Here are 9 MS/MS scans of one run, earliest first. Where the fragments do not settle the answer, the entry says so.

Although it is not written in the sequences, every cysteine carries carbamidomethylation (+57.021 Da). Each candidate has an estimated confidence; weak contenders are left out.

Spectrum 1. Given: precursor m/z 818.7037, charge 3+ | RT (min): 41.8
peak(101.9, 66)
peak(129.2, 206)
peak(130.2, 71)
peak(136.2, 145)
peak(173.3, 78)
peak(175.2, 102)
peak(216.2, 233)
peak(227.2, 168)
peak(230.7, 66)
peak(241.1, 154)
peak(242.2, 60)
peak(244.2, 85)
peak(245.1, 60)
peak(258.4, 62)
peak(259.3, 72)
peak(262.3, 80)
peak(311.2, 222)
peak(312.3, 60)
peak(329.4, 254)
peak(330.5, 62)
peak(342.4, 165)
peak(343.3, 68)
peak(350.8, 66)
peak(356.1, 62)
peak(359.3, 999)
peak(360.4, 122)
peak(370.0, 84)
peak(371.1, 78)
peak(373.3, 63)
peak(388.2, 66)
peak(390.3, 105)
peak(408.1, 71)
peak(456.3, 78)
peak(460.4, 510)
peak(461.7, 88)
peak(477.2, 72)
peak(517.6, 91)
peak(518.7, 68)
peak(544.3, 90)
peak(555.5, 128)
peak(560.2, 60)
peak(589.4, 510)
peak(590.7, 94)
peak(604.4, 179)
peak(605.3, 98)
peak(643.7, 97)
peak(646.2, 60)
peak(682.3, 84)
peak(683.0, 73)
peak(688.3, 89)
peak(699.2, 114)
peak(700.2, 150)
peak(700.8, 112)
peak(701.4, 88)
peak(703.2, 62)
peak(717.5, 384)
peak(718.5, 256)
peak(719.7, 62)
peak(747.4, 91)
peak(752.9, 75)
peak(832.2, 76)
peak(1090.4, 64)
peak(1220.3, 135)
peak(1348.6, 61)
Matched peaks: 136.2 Y immonium; 175.2 y1; 216.2 b2; 230.7 y4^2; 244.2 y2-18; 262.3 y2; 311.2 b3-18; 329.4 b3; 342.4 y3-17; 359.3 y3; 360.4 y3 13C; 460.4 y4; 544.3 b10-18^2; 555.5 b5; 589.4 y5; 682.3 b12^2; 717.5 y6; 1348.6 y11
Best match: SKLPEYSQTAEEEEDQETPSR isolated at M+1 - strong
Elemental formula: C101H157N27O44
Cleavages seen: 11 of 20
Neutral mass: 2453.089 Da (M+1 peak)

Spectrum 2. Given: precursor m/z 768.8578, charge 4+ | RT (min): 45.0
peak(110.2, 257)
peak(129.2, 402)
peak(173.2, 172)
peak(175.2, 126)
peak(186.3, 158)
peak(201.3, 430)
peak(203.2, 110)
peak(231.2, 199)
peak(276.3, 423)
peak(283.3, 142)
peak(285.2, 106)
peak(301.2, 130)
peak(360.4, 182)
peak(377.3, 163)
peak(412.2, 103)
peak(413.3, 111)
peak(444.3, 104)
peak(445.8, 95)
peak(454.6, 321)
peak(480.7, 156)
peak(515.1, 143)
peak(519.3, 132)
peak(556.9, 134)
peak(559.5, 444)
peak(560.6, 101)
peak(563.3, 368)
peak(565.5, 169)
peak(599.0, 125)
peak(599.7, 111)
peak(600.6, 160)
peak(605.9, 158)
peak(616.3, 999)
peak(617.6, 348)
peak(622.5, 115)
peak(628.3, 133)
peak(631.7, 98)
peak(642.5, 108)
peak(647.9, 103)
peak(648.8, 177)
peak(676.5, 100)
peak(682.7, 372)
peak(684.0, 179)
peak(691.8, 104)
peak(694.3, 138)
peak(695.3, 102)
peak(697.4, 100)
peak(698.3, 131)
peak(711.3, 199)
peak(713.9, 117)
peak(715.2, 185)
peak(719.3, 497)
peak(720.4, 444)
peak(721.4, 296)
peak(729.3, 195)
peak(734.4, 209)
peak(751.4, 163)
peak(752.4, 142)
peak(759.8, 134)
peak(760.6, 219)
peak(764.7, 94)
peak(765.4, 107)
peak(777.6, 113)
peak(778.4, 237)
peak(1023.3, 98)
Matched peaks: 110.2 H immonium; 173.2 a2; 175.2 y1; 201.3 b2; 276.3 y2; 444.3 y4-18; 454.6 y9^2; 515.1 b10^2; 559.5 y5; 560.6 y5 13C; 563.3 y11^2; 565.5 b11^2; 600.6 b6; 616.3 y6; 729.3 b7; 777.6 y15^2
Best match: AEVGKDESVITEEMNGKEMSPGHGPGETR isolated at M+1 - weak; alternatively AEVGKDESVITEEMN[Deamidated]GKEMSPGHGPGETR - weak
A deamidated peptide is hard to tell from a heavier isotope of the unmodified one.
Neutral mass: 3071.402 Da (M+1 peak)

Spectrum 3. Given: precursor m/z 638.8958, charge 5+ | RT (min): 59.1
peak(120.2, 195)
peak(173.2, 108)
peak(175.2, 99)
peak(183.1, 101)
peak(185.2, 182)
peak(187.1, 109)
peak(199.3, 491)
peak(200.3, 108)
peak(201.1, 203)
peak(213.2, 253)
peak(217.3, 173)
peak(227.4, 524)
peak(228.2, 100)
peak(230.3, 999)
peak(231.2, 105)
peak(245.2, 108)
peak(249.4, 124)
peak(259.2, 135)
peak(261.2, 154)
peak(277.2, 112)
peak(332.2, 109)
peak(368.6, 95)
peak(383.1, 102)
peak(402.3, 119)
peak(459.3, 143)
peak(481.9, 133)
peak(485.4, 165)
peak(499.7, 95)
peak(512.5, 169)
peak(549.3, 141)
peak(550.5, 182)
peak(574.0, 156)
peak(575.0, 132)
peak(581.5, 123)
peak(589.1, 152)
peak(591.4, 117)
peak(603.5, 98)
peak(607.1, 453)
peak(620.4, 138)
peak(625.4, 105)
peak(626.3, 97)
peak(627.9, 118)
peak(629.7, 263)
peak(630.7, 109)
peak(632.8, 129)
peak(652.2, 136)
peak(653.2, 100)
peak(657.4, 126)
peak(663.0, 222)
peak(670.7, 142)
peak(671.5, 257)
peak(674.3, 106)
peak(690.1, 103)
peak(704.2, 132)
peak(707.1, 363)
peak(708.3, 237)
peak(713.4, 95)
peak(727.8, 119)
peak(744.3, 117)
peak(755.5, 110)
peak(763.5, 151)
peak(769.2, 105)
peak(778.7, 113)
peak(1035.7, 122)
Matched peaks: 173.2 a2; 175.2 y1; 183.1 b2-18; 201.1 b2; 230.3 a3; 277.2 b6^2; 607.1 y10^2; 671.5 y11^2; 707.1 y12^2; 763.5 y13^2
Best match: EAGHGTQKEEIPEEELAEDVEEIDHAER isolated at M+1 - moderate; alternatively EAGHGTQ[Deamidated]KEEIPEEELAEDVEEIDHAER - very weak
A deamidated peptide is hard to tell from a heavier isotope of the unmodified one.
Neutral mass: 3189.443 Da (M+1 peak)

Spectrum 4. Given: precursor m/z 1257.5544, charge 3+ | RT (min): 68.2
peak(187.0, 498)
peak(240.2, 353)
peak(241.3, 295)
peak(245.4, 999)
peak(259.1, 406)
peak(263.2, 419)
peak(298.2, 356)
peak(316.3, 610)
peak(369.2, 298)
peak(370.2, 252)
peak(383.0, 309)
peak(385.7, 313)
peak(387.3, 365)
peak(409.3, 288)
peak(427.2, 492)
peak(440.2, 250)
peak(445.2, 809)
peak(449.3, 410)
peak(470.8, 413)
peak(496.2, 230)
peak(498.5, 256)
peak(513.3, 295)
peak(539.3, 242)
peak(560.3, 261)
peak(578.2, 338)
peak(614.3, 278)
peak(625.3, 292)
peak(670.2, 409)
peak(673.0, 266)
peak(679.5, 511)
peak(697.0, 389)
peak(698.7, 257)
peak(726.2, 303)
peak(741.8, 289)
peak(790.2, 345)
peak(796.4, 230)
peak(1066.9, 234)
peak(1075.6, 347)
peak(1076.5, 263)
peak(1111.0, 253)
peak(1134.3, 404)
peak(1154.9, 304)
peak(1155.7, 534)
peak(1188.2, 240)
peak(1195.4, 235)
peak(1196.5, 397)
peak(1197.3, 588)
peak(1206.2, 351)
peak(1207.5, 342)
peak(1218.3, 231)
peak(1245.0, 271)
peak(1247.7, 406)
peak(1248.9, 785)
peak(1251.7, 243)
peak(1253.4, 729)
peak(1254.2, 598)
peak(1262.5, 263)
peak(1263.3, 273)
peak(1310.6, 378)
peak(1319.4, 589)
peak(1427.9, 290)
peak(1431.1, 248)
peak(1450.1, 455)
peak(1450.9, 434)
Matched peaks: 263.2 y2; 449.3 y4; 560.3 b5; 578.2 y5; 1111.0 b19-18^2; 1134.3 y10; 1155.7 b20^2; 1195.4 b10; 1206.2 b21^2; 1247.7 y11; 1251.7 precursor-18^3; 1262.5 b22^2; 1319.4 b23^2
Best match: AACEQLHQQQ[Deamidated]QQQQEETTAATLLLQGEEEGEED - very weak; alternatively AACEQLHQQ[Deamidated]QQQQQEETTAATLLLQGEEEGEED - very weak; alternatively AACEQLHQ[Deamidated]QQQQQQEETTAATLLLQGEEEGEED - very weak; alternatively AACEQLHQQQQQQ[Deamidated]QEETTAATLLLQGEEEGEED - very weak
The site of the modification is ambiguous.
Neutral mass: 3769.641 Da

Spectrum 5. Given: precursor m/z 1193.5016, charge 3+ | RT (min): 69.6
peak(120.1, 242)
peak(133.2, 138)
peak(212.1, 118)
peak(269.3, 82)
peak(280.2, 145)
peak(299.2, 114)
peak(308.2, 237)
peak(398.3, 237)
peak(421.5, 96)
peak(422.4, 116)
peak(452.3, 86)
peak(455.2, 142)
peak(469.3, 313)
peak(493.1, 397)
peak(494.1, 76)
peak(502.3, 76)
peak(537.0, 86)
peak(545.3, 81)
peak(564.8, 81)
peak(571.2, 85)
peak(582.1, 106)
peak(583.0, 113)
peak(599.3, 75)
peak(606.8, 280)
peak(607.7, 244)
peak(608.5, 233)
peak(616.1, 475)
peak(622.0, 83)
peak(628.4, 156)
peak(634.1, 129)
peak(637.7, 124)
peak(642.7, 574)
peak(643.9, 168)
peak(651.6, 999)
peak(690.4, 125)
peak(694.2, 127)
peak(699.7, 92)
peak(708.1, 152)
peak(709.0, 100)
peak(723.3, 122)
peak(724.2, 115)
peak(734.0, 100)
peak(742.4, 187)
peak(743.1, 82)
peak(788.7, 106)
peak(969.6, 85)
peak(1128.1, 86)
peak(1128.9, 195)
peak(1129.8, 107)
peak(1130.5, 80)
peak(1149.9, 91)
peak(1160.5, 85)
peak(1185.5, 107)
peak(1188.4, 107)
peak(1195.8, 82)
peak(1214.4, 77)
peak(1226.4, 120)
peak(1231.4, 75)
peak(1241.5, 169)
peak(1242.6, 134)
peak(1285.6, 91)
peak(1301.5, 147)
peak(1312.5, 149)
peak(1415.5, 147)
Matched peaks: 120.1 F immonium; 422.4 y3; 493.1 y4; 494.1 y4 13C; 502.3 b9^2; 564.8 y10^2; 616.1 b11^2; 651.6 b12^2; 723.3 y6; 1160.5 b21-18^2; 1214.4 b11-17; 1226.4 b22^2; 1231.4 b11; 1241.5 y11; 1242.6 y11 13C; 1285.6 b12-17; 1312.5 y12; 1415.5 b13
Best match: QTFTGHESDIN[Deamidated]AICFFPNGEAICTGSDDASCR - weak; alternatively QTFTGHESDINAICFFPN[Deamidated]GEAICTGSDDASCR - very weak
The site of the modification is ambiguous.
Neutral mass: 3577.483 Da

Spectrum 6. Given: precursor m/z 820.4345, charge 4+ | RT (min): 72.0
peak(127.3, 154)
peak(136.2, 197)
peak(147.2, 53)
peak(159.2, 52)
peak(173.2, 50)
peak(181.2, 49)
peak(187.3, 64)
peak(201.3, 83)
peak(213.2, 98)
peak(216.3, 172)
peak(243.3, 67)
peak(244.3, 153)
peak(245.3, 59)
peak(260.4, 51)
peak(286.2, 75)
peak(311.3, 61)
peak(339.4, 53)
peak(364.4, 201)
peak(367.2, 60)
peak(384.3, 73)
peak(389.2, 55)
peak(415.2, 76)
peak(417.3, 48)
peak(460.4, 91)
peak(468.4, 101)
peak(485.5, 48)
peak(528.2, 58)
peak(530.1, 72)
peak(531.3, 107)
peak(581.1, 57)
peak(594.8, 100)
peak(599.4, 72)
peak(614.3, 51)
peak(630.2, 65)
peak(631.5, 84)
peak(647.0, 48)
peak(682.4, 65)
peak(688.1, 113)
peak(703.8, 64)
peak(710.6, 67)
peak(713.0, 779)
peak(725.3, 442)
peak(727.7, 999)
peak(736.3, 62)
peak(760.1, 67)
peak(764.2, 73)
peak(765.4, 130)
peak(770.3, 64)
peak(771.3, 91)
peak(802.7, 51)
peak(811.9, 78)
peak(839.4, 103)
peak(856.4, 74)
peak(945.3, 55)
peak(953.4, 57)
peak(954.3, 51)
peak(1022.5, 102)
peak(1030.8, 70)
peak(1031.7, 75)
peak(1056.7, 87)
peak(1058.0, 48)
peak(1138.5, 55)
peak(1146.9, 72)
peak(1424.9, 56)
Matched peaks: 136.2 Y immonium; 147.2 y1; 159.2 a2; 187.3 b2; 243.3 y2-17; 260.4 y2; 286.2 b3; 364.4 y7^2; 389.2 y3; 460.4 y4; 485.5 y9^2; 531.3 y5; 599.4 b6-18; 647.0 b12^2; 725.3 b14^2; 727.7 y7; 839.4 b16^2 or y8-17; 945.3 b18^2; 1030.8 b19^2; 1056.7 y10
Best match: SVVLMSHLGRPDGVPMPDK[Carbamyl]YSLEPVAAELK - strong
Elemental formula: C145H236N38O44S2
Cleavages seen: 14 of 29
Neutral mass: 3277.709 Da

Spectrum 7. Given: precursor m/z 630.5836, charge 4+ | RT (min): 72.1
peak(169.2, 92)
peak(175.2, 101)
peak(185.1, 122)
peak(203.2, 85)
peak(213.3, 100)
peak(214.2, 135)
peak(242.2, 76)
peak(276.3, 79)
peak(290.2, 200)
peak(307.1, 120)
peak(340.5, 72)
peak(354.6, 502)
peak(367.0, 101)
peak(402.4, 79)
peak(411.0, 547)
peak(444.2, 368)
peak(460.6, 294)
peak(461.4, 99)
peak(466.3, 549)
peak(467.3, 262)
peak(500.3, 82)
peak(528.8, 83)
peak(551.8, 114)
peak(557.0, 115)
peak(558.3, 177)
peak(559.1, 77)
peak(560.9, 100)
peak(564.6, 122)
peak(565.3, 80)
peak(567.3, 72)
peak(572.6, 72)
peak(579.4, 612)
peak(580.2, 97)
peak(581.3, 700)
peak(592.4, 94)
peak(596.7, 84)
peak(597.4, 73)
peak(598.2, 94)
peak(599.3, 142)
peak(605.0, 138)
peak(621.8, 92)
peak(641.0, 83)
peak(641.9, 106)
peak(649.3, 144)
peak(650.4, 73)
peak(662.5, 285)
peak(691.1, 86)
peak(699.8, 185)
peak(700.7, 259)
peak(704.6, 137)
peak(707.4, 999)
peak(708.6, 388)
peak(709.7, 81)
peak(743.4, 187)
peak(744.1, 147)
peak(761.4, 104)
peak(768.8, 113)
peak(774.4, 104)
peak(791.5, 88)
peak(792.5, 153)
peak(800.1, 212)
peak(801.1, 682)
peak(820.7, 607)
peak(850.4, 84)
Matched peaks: 290.2 b5^2 or y2-17; 307.1 y2; 354.6 b6^2; 411.0 b7^2; 444.2 y3; 466.3 b4; 560.9 b10^2; 579.4 b5; 580.2 b5 13C; 649.3 y10^2; 699.8 y11^2; 707.4 b6; 743.4 y12^2; 820.7 b7
Best match: RPLVLQLVNSTTEYAEFLHCK isolated at M+1 - weak; alternatively RPLVLQLVN[Deamidated]STTEYAEFLHCK - very weak
A deamidated peptide is hard to tell from a heavier isotope of the unmodified one.
Neutral mass: 2518.305 Da (M+1 peak)

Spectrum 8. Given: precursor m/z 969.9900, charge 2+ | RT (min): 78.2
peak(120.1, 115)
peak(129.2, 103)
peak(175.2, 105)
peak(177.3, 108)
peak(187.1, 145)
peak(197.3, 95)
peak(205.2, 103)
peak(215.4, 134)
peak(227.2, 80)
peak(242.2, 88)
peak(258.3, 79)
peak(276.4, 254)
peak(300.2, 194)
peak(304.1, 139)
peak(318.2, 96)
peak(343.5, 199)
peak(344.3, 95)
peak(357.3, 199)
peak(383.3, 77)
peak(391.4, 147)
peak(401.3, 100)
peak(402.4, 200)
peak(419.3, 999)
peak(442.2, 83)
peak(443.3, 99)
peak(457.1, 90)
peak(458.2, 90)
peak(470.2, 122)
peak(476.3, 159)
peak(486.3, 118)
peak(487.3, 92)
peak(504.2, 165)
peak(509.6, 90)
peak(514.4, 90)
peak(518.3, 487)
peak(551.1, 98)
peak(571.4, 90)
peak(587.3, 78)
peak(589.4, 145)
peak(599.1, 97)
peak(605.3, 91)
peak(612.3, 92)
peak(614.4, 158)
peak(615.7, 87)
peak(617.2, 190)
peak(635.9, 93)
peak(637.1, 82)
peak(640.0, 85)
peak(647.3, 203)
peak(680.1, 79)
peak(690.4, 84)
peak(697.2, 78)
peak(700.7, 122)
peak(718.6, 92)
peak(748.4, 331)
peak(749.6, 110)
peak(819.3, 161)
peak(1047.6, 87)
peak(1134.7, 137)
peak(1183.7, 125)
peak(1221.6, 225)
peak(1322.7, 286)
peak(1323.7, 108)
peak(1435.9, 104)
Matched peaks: 120.1 F immonium; 175.2 y1; 187.1 b2-18; 205.2 b2; 300.2 b3-18; 318.2 b3; 357.3 b4-18; 401.3 y3-18; 419.3 y3; 476.3 a5; 486.3 b5-18; 504.2 b5; 518.3 y4; 589.4 a6; 617.2 b6; 647.3 y5; 690.4 a7; 718.6 b7 or y13^2; 748.4 y6; 749.6 y6 13C; 819.3 y7; 1047.6 y9; 1134.7 y10; 1221.6 y11; 1322.7 y12; 1323.7 y12 13C; 1435.9 y13
Best match: GFLGELTSSEVATEVPFR - very strong
Elemental formula: C87H135N21O29
Cleavages seen: 13 of 17
Neutral mass: 1937.965 Da

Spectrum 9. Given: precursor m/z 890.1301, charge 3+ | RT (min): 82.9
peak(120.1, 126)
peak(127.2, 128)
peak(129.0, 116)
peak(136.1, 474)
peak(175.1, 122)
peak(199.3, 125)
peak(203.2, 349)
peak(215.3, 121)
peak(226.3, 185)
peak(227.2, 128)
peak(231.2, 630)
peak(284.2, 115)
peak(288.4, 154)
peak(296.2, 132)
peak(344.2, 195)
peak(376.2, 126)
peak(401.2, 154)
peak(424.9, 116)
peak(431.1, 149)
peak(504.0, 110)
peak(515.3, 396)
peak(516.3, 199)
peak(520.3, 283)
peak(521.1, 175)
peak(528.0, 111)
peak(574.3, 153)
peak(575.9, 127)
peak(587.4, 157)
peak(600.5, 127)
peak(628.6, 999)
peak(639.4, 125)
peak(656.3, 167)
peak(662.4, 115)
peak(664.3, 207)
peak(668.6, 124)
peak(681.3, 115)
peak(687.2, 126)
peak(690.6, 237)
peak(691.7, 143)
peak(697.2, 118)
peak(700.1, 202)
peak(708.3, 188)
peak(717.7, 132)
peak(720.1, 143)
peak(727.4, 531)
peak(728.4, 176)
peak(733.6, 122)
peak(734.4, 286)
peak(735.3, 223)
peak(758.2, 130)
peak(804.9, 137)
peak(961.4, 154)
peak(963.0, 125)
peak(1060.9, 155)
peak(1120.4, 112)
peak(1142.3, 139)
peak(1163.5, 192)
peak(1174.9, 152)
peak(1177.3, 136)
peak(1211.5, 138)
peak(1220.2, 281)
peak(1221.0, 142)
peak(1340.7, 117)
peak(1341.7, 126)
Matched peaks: nothing assigned
Best match: unidentified
Neutral mass: 2667.368 Da

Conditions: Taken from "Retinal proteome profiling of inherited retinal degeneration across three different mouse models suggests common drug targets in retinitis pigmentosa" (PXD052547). The biological source of the sample is Mus musculus. Experimental condition: material: retina; genotype: RhoP23H/WT heterozygous; health: retinitis pigmentosa model (autosomal dominant). Protease used: trypsin. Mass spectrometer: Orbitrap Fusion Lumos. Fragmentation method: HCD. Fragment m/z values are accurate only to about 0.5.